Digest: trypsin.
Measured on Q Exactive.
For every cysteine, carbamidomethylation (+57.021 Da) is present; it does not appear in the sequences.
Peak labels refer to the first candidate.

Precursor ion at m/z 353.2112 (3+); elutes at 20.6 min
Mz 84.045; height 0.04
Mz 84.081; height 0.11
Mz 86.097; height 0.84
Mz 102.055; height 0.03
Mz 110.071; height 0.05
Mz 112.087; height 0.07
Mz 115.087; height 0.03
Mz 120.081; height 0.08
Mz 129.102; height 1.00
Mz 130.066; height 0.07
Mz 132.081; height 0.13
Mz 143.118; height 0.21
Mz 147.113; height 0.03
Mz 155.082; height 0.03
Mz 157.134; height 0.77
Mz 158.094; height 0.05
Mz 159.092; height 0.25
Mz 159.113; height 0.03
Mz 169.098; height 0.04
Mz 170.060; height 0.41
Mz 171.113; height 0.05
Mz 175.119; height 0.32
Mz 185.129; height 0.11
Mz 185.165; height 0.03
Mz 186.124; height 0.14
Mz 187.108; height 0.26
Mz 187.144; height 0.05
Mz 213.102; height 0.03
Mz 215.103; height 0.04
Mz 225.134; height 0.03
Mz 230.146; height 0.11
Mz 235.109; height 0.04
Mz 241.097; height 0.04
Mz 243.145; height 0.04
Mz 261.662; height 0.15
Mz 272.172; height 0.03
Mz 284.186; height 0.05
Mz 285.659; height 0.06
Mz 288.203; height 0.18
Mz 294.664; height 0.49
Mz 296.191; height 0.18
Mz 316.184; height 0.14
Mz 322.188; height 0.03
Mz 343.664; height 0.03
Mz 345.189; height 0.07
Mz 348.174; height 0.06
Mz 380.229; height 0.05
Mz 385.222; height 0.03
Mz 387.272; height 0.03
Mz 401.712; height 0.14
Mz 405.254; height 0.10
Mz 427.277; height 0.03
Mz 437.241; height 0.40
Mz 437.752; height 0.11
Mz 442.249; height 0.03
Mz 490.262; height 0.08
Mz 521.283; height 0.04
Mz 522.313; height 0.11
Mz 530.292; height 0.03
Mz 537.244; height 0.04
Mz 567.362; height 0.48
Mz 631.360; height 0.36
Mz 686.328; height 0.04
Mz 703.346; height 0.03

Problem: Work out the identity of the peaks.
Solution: 84.081 immonium K-NH3; 86.097 immonium L/I; 112.087 immonium R-NH3; 157.134 a2; 158.094 y1-NH3; 175.119 y1; 185.129 b2; 243.145 GGK internal; 284.186 y5-CH4SO^2+; 316.184 y5^2+; 380.229 y6^2+; 387.272 y3; 567.362 y5-CH4SO; 631.360 y5

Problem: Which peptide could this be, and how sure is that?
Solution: ALGGKPM(ox)LVR
Match confidence: 0.98